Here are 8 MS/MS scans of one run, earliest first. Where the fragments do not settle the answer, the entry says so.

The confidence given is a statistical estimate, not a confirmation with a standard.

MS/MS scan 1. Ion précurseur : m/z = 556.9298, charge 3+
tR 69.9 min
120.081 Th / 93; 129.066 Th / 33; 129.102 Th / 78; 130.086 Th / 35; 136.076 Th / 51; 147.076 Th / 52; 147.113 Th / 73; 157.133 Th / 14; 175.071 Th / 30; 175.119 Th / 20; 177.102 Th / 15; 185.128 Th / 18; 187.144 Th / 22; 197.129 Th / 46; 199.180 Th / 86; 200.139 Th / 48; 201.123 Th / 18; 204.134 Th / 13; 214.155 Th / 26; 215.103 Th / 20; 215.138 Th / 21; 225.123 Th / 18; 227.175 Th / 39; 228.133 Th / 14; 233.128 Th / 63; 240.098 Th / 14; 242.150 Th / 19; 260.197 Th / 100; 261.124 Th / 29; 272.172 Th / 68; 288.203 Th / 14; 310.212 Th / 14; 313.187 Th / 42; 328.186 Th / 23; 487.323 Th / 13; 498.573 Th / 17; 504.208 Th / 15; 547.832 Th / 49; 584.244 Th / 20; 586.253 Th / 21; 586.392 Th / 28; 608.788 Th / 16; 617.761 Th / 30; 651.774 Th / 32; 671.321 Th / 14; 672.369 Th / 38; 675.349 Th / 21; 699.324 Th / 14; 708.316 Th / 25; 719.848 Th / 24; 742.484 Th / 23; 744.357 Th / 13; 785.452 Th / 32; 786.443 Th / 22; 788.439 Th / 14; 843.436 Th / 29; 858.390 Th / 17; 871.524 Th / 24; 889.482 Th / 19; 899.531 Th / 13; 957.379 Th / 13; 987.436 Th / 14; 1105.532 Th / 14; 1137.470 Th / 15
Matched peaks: 147.113: y1+, 260.197: y2+, 843.436: y7+, 1105.532: y9+, 498.573: y12+++, 175.071: b2+, 129.102: y1-H2O+, 130.086: y1-NH3+, 608.788: y10-NH3++, 147.076: a2+, 504.208: internal-PYQD, 584.244: internal-PHFSD, 120.081: imm(F), 136.076: imm(Y)
Sequence: SSPYQDFPHFSDIK via the M+1 peak (85%); or something else (15%)
Modified residues: none
Calculated monoisotopic mass: 1666.7627 Da
Share of listed intensity explained: 33%
From protein: L-serine dehydratase (GL50803_0015090, A8B2X2)
Neutral mass: 1667.768 Da (M+1 peak)

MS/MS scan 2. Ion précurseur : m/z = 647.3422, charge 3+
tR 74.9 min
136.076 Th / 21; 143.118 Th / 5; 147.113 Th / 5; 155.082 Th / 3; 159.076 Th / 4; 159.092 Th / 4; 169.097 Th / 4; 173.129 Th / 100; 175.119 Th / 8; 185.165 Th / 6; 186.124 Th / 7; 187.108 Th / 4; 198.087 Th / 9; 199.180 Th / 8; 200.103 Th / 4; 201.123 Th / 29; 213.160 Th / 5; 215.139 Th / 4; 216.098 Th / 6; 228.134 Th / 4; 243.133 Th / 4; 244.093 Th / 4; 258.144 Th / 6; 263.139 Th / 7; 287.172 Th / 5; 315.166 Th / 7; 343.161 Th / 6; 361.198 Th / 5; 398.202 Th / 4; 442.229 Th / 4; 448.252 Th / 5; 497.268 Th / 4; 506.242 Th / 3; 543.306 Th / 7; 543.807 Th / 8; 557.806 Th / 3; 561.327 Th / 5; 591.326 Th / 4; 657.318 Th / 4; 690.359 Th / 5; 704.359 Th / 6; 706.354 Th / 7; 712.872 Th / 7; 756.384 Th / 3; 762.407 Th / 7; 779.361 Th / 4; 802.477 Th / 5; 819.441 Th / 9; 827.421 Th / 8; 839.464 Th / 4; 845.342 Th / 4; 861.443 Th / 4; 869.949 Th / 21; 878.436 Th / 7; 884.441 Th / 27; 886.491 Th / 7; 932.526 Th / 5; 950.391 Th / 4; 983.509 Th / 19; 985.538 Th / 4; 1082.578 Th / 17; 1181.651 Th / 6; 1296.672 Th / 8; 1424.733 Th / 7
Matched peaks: 175.119: y1+, 690.359: y5+, 827.421: y6+, 884.441: y7+, 983.509: y8+, 1082.578: y9+, 1181.651: y10+, 591.326: y10++, 1296.672: y11+, 1424.733: y12+, 712.872: y12++, 762.407: y13++, 869.949: y16++, 201.123: b2+, 258.144: b3+, 543.306: y4-H2O+, 704.359: y12-NH3++, 861.443: y16-NH3++, 398.202: b5-H2O+, 497.268: b6-H2O+, 173.129: a2+, 159.076: internal-SA, 198.087: internal-GSA-H2O, 215.139: internal-EI-CO, 216.098: internal-GSA, 228.134: internal-VQ, 243.133: internal-EI, 244.093: internal-QD, 315.166: internal-VGSA, 343.161: internal-VQD, 442.229: internal-VQDV
Sequence: TVGSAVQDVVVGHEIC[Carbamidomethyl]LR via the M+1 peak (99%)
Modified residues: carbamidomethylation on C16
Calculated monoisotopic mass: 1937.9993 Da
Share of listed intensity explained: 66%
From protein: Ornithine cyclodeaminase (GL50803_002452, A8BZ84)
Neutral mass: 1939.005 Da (M+1 peak)

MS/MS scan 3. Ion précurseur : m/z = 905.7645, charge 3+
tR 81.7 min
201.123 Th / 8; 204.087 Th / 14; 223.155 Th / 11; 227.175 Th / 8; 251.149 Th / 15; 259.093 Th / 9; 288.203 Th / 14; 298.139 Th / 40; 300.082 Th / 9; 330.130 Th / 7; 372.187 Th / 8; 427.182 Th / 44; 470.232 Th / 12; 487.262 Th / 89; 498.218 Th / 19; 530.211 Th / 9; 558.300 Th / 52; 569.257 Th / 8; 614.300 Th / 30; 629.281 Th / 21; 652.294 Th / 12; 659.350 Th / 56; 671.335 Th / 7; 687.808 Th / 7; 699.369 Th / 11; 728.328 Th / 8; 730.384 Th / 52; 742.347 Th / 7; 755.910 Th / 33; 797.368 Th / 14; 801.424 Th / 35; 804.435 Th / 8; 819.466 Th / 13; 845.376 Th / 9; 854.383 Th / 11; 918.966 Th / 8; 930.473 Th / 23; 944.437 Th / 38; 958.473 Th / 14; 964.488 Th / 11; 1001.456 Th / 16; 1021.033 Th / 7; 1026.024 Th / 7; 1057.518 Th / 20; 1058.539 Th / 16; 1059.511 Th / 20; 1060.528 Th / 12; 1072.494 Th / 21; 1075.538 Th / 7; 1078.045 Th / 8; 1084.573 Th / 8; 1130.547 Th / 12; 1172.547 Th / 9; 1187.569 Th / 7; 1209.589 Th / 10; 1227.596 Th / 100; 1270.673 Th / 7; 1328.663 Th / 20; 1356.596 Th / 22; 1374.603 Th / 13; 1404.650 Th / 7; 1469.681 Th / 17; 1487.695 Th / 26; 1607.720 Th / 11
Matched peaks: 487.262: y4+, 558.300: y5+, 659.350: y6+, 730.384: y7+, 801.424: y8+, 930.473: y9+, 1059.511: y10+, 1130.547: y11+, 1227.596: y12+, 614.300: y12++, 629.281: b6+, 797.368: b8+, 944.437: b9+, 1057.518: b10+, 1172.547: b11+, 1374.603: b13+, 1487.695: b14+, 470.232: y4-NH3+, 1209.589: y12-H2O+, 1356.596: b13-H2O+, 1469.681: b14-H2O+, 201.123: internal-SL, 259.093: internal-EE, 298.139: internal-EPA, 330.130: internal-AEE, 427.182: internal-PAEE, 498.218: internal-PAEEA, 530.211: internal-PDTSE, 569.257: internal-PAEEAA
Sequence: VPDTSEPAFIDDSLPAEEAATAPNTR via the M+1 peak (98%)
Modified residues: none
Calculated monoisotopic mass: 2713.2719 Da
Share of listed intensity explained: 67%
From protein: Uncharacterized protein (GL50803_0017571, A8BU68)
Neutral mass: 2714.272 Da (M+1 peak)

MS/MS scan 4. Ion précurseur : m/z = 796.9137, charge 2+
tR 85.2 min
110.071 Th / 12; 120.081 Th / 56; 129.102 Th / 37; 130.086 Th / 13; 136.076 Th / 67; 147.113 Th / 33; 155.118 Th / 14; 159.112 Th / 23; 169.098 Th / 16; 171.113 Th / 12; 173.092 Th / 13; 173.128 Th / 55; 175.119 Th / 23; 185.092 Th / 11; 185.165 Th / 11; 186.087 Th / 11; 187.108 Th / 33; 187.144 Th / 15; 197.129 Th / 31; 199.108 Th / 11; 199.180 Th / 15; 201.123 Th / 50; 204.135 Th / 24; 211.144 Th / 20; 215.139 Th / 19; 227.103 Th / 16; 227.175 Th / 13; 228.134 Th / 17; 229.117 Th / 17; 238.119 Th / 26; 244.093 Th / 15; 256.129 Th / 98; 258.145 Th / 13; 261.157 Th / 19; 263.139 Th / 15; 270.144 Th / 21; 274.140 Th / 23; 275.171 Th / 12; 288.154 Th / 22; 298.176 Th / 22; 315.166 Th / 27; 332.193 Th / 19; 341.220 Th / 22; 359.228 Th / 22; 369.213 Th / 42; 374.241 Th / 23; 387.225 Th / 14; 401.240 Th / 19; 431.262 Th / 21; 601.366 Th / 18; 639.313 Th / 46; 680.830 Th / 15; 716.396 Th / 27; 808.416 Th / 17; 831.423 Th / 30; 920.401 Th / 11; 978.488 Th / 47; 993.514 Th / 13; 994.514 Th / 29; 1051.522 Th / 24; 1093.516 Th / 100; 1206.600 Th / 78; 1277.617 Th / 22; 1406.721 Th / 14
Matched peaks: nothing assigned
Sequence: not identified
Neutral mass: 1591.813 Da

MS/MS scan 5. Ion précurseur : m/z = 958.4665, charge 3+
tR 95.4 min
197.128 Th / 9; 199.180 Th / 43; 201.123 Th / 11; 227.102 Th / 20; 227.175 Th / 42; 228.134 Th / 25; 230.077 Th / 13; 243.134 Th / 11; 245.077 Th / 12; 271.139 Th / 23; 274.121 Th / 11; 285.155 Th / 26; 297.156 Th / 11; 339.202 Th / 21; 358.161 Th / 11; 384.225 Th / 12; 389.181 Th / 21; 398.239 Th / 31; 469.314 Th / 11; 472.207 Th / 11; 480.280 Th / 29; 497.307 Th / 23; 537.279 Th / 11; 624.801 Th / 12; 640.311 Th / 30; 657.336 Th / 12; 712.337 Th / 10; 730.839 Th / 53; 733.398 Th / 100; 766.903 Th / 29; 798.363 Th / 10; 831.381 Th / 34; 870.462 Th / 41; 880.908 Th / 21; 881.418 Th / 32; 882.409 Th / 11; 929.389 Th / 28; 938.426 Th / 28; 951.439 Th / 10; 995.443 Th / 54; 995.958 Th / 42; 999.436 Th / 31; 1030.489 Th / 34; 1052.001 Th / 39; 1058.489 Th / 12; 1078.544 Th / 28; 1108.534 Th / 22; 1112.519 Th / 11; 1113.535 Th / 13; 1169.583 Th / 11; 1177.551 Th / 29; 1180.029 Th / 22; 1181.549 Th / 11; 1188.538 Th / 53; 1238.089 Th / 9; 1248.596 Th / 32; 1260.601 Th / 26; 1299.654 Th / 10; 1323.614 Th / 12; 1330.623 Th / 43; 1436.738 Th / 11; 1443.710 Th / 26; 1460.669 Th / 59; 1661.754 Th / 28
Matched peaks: 537.279: y4+, 733.398: y6+, 870.462: y7+, 1030.489: y8+, 1177.551: y9+, 1248.596: y10+, 624.801: y10++, 1460.669: y12+, 730.839: y12++, 1661.754: y14+, 831.381: y14++, 880.908: y15++, 938.426: y16++, 995.443: y17++, 1052.001: y18++, 1108.534: y19++, 1188.538: y20++, 1238.089: y21++, 1323.614: y23++, 227.175: b2+, 398.239: b4+, 497.307: b5+, 657.336: b6+, 1180.029: y20-NH3++, 480.280: b5-NH3+, 640.311: b6-NH3+, 199.180: a2+, 469.314: a5+, 197.128: internal-PV, 228.134: internal-LN, 230.077: internal-ND, 271.139: internal-GNV, 274.121: internal-C[Carbamidomethyl]L, 285.155: internal-LGN, 384.225: internal-LGNV
Sequence: LLGNVC[Carbamidomethyl]LLNDVSNPDAFC[Carbamidomethyl]HPVFTNR via the M+1 peak (99%)
Modified residues: carbamidomethylation on C6 and carbamidomethylation on C18
Calculated monoisotopic mass: 2871.3796 Da
Share of listed intensity explained: 66%
From protein: 4-alpha-glucanotransferase (GL50803_008978, A0A644F3Y1)
Neutral mass: 2872.378 Da (M+1 peak)

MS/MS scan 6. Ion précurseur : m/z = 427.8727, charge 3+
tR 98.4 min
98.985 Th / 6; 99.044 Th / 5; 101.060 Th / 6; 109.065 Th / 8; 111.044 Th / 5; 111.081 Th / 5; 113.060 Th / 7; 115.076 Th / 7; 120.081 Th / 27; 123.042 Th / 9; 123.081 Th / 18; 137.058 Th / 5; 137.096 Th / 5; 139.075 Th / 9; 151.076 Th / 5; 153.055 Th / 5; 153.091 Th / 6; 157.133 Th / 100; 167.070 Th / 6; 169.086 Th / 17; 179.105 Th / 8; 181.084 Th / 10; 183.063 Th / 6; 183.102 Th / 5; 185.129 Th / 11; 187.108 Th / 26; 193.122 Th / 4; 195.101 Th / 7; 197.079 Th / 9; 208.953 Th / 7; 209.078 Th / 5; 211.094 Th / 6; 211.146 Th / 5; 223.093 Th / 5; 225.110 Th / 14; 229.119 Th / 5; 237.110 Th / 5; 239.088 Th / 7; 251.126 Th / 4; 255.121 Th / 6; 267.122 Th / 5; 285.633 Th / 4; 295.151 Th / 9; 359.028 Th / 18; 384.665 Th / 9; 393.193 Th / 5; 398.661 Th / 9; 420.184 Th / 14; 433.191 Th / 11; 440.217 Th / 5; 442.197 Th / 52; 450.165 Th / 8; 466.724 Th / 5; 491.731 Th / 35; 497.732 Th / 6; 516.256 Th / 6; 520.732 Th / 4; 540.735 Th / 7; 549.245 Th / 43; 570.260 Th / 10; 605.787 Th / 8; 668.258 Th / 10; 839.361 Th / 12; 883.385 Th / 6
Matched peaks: nothing assigned
Sequence: unassigned
Neutral mass: 1280.596 Da

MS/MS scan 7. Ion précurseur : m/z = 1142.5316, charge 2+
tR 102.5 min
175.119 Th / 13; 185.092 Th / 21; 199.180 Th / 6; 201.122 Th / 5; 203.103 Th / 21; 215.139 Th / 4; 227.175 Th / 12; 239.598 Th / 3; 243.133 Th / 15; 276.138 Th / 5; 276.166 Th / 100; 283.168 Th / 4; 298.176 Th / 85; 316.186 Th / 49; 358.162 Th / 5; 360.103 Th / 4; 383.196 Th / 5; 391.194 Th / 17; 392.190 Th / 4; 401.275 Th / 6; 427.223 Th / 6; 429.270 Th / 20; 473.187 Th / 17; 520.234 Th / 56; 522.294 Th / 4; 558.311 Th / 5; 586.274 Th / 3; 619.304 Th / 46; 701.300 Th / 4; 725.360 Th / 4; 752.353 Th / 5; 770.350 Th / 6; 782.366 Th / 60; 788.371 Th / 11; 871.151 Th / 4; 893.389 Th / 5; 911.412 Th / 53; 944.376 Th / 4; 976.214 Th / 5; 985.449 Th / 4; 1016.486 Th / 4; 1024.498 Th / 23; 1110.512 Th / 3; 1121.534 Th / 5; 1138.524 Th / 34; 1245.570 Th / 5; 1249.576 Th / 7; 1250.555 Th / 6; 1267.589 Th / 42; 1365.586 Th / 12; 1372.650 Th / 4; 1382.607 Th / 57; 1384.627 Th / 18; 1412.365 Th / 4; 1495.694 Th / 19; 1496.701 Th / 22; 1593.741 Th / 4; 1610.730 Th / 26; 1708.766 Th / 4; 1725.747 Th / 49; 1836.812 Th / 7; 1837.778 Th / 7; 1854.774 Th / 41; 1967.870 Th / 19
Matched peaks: 175.119: y1+, 276.166: y2+, 391.194: y3+, 520.234: y4+, 619.304: y5+, 782.366: y6+, 911.412: y7+, 1024.498: y8+, 1138.524: y9+, 1267.589: y10+, 1382.607: y11+, 1495.694: y12+, 1610.730: y13+, 1725.747: y14+, 1854.774: y15+, 1967.870: y16+, 203.103: b2+, 316.186: b3+, 429.270: b4+, 558.311: b5+, 788.371: b7+, 1016.486: b9+, 1372.650: b12+, 893.389: y7-H2O+, 1249.576: y10-H2O+, 1250.555: y10-NH3+, 1365.586: y11-NH3+, 1837.778: y15-NH3+, 185.092: b2-H2O+, 298.176: b3-H2O+, 770.350: b7-H2O+, 401.275: a4+, 199.180: internal-IL-CO, 215.139: internal-TI, 227.175: internal-IL, 243.133: internal-LE, 358.162: internal-LED, 360.103: internal-EDD, 473.187: internal-LEDD, 1496.701: y12+ isotope
Sequence: TTILEDDLDENIEYVEDTR via the M+1 peak (99%)
Modified residues: none
Calculated monoisotopic mass: 2282.0438 Da
Share of listed intensity explained: 90%
From protein: Kinase, AGC Akt (GL50803_0011364, E2RTY0)
Neutral mass: 2283.049 Da (M+1 peak)

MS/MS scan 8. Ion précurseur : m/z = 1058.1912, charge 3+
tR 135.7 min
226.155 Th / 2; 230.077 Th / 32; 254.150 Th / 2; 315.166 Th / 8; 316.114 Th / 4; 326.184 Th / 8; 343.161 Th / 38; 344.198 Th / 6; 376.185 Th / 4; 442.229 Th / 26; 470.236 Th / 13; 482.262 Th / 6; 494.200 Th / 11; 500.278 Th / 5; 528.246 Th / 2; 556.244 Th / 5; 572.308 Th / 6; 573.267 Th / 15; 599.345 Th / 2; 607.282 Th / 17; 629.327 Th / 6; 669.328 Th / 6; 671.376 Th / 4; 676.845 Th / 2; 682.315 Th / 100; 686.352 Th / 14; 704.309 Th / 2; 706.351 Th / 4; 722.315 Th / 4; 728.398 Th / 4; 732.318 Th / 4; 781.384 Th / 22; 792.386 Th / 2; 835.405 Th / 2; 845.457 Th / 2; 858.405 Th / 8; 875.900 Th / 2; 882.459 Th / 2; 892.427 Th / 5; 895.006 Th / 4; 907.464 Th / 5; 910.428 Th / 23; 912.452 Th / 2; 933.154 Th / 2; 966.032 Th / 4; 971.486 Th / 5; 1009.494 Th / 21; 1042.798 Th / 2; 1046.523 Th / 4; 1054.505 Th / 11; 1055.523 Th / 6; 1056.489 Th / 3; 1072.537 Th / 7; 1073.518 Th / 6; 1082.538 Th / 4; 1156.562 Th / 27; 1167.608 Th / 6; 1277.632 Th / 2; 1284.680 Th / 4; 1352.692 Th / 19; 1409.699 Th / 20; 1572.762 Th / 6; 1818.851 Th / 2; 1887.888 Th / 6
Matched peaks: 326.184: y3+, 470.236: y5+, 682.315: y7+, 781.384: y8+, 910.428: y9+, 1009.494: y10+, 1156.562: y11+, 1352.692: y13+, 676.845: y13++, 1409.699: y14+, 1572.762: y15+, 1887.888: y18+, 230.077: b2+, 343.161: b3+, 442.229: b4+, 573.267: b5+, 686.352: b6+, 858.405: b8+, 971.486: b9+, 1072.537: b10+, 1284.680: b12+, 892.427: y9-H2O+, 556.244: b5-NH3+, 669.328: b6-NH3+, 1167.608: b11-H2O+, 315.166: a3+, 254.150: internal-GPV, 316.114: internal-ADE, 344.198: internal-IVM, 376.185: internal-FVE, 494.200: internal-PDGSH, 572.308: internal-PVFVE, 607.282: internal-PDGSHI, 671.376: internal-PVFVEV
Sequence: DNIVMLGDLTLVADEYGPVFVEVPDGSHIG via the M+1 peak (99%)
Modified residues: none
Calculated monoisotopic mass: 3170.5482 Da
Share of listed intensity explained: 82%
From protein: Methionyl-tRNA synthetase (GL50803_004606, A8BAA4)
Neutral mass: 3171.552 Da (M+1 peak)

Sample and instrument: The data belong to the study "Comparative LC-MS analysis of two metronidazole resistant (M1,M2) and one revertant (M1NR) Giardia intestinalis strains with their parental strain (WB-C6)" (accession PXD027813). Derived from Giardia lamblia ATCC 50803. Trophozoites grown to 80% confluence in TYI-S-33, PBS-washed pellets lysed in octyl glucopyranoside/6 M urea, reduced, alkylated, on-filter trypsin digest; label-free 150 min C18 reversed-phase gradient on Q Exactive Plus Orbitrap. Sample details: material: trophozoite cells; medium: TYI-S-33; strain: WB-C6; genotype: parental, metronidazole sensitive. Cleaved with trypsin. The mass spectrometer used was Q Exactive Plus, with HCD as the fragmentation method.